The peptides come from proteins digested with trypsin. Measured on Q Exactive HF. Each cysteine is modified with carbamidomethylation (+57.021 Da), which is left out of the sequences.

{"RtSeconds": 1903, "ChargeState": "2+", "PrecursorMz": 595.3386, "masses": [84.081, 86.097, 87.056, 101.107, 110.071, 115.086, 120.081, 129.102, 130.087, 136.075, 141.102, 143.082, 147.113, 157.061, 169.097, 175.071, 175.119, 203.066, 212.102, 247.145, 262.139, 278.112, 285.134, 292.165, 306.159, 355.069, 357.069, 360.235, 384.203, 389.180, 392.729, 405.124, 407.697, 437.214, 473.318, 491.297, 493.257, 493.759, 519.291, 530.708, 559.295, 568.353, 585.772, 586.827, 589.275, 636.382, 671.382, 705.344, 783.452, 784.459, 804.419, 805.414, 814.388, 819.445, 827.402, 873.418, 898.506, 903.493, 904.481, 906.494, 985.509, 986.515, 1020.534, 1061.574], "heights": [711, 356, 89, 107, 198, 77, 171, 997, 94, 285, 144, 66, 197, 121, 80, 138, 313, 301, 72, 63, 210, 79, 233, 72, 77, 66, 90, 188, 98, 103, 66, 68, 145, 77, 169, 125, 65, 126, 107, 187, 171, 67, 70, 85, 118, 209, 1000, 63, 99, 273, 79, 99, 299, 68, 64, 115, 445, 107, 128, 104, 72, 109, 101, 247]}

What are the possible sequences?
KYNLPASQLR - 0.99

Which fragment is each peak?
84.08 immonium K-NH3
86.10 immonium L/I
87.06 immonium N
101.11 a1
136.08 immonium Y
175.12 y1
292.17 b2
389.18 b3-NH3
491.30 a4
519.29 b4
586.83 p-NH3^2
671.38 y6
784.46 y7
898.51 y8
1061.57 y9
Further peaks fit a co-eluting peptide: SDSDFYIGKR (2+, m/z 594.29): b2 203.07, y3 360.24, b4 405.12, y4 473.32, y5 636.38, y6 783.45, y8 985.51